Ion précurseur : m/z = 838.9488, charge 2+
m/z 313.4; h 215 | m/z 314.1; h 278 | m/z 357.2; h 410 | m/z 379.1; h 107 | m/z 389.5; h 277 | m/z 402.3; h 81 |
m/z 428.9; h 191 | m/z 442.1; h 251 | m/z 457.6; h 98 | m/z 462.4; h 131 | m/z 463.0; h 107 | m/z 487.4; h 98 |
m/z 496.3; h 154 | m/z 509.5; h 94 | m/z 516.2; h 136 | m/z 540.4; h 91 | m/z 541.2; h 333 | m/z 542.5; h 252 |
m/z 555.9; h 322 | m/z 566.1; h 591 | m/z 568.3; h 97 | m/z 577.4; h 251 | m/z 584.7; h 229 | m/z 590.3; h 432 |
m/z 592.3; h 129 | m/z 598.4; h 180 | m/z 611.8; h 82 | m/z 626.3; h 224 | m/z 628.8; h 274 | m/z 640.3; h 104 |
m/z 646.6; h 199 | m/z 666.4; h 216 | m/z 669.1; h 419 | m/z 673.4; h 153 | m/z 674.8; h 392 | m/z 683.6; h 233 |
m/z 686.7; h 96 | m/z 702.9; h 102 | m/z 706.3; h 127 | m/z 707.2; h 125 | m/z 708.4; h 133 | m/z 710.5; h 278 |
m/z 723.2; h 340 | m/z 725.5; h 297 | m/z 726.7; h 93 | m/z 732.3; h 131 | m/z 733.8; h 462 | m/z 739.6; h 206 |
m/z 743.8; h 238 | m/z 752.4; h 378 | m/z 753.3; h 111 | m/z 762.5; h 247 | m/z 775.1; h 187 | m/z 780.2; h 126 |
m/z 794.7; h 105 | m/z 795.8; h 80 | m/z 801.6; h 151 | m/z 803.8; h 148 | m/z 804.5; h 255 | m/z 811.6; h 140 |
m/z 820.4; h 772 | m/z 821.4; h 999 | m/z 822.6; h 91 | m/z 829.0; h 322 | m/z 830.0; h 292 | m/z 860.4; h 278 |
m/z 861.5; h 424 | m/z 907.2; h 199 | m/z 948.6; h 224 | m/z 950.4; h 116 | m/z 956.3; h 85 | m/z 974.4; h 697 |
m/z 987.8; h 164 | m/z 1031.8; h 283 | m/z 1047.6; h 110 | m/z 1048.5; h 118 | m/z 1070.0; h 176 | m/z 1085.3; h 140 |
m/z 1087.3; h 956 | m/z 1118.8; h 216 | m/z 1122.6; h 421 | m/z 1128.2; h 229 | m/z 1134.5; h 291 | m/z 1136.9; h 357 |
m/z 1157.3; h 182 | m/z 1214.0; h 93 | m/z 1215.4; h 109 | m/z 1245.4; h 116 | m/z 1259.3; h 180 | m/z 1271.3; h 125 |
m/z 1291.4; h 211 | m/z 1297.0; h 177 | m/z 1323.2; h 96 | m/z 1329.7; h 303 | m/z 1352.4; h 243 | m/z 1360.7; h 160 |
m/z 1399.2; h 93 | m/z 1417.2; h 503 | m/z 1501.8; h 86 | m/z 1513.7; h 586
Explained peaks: 646.6 = y6, 733.8 = y7 +S, 861.5 = y8 +Q, 974.4 = y9 +L, 1329.7 = y12 +NQI, 462.4 = b4, 590.3 = b5 +Q, 1360.7 = b12
First choice: M(ox)ISNQILQSTIDGLK, probability 99%
Formula: C71H125N19O25S
Monoisotopic mass: 1675.8815 Da
Protein: Carbohydrate diacid regulator (cdaR, A0A136WBU8)
Taxon: Anaerotignum neopropionicum
Residues whose order the peaks leave open: M1-S3, T10-D12, G13-K15

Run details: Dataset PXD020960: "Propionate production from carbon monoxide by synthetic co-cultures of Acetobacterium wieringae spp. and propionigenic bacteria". Species listed for the study: Acetobacterium wieringae and Anaerotignum neopropionicum DSM 3847. Sample details: strain: Acetobacterium wieringae strain JM + Anaerotignum neopropionicum DSM 3847; material: cell pellet; treatment: carbon monoxide with 20 mM acetate; medium: basal medium with 1 mM formate, 0.1 g/L yeast extract, 20 mM acetate, CO/N2/CO2 (50:30:20) headspace; time: day 4; extract: SDS lysate, in-gel trypsin digest; fraction: gel slice 2. Cleavage enzyme: trypsin. Precursors were fragmented using CID; instrument: LTQ Orbitrap. MS2 resolution: low (0.5 m/z tolerance).